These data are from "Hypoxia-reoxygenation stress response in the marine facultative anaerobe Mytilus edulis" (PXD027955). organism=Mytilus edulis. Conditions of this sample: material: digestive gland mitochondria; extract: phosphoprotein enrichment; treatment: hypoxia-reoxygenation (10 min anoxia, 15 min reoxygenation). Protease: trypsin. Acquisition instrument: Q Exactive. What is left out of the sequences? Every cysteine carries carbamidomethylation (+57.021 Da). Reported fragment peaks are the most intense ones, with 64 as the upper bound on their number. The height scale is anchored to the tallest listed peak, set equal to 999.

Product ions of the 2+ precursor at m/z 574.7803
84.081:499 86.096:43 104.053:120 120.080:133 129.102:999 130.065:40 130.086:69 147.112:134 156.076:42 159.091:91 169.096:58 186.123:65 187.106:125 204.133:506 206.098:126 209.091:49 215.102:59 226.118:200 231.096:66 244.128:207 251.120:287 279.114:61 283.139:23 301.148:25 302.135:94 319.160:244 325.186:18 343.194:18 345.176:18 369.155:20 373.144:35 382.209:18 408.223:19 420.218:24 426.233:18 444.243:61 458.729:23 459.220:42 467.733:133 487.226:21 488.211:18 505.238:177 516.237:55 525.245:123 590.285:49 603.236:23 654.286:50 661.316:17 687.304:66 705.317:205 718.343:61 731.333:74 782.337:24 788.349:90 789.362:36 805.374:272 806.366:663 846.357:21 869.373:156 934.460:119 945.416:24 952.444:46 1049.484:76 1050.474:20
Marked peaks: y1-H2O 129.10; y7 806.37; y2 204.13; Imm-K-NH3 84.08; y3 319.16; int. DK 244.13; y6 705.32; y4 505.24; y1 147.11; y8++ 467.73; a2 187.11; y9++ 525.25; y8 934.46; y3-NH3 302.14; Imm-W 159.09; y7-H2O 788.35; y9 1049.48; y1-NH3 130.09; y6-H2O 687.30; int. TE 231.10; y2-H2O 186.12; b4 444.24; b2 215.10; y9-H2O++ 516.24; y8-NH3++ 459.22; y3-H2O 301.15; y8-H2O++ 458.73; y4-H2O 487.23; y4-NH3 488.21; b3-H2O 325.19; b3 343.19; int. DKT 345.18; b4-H2O 426.23
Candidates, best first:
* VDKTEAWDGK - 0.99
Modifications: none
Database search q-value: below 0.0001
Protein's organism: Mytilus edulis
Measured neutral mass: 1147.546 Da